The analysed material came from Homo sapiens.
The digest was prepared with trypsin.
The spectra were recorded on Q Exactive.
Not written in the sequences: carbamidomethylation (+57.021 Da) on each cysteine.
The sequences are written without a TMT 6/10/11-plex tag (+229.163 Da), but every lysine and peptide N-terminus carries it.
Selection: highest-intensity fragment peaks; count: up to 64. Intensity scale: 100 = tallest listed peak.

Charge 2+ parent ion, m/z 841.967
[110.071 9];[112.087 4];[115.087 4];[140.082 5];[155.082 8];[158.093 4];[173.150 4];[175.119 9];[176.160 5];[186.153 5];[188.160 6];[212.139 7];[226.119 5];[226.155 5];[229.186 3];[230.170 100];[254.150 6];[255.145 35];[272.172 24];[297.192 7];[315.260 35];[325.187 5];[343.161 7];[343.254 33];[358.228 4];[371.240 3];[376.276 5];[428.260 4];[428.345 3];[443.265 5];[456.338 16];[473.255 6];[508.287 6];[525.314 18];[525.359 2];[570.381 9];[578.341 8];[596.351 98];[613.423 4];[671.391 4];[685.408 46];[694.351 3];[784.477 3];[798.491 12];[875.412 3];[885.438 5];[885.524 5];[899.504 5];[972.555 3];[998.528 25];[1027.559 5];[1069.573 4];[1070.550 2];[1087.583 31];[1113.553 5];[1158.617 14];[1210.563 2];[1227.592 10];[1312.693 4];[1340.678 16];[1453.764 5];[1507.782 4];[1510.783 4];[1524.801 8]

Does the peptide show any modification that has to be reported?
No, nothing to report.

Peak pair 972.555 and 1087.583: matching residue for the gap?
The gap equals 115.028 and corresponds to aspartate (D), which has a residue mass of 115.027.

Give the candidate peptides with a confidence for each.
ILNDLSSDAPGVPR
Estimated probability: 99%

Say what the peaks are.
y1 = 175.119 | y2 = 272.172 | y3 = 371.240 | y4 = 428.260 | y5 = 525.314 | y6 = 596.351 | y9 = 885.438 | y10 = 998.528 | y11 = 1113.553 | y12 = 1227.592 | y13 = 1340.678 | b1 = 343.254 | b2 = 456.338 | b3 = 570.381 | b4 = 685.408 | b5 = 798.491 | b6 = 885.524 | b7 = 972.555 | b8 = 1087.583 | b9 = 1158.617 | b11 = 1312.693 | y1-NH3 = 158.093 | y2-NH3 = 255.145 | y5-NH3 = 508.287 | y7-NH3 = 694.351 | y12-NH3 = 1210.563 | b8-H2O = 1069.573 | b8-NH3 = 1070.550 | a1 = 315.260 | a2 = 428.345 | int PG = 155.082 | int APG = 226.119 | int PGV = 254.150 | int APGV = 325.187 | int LND = 343.161 | R-NH3 immonium = 112.087 | whole tag = 230.170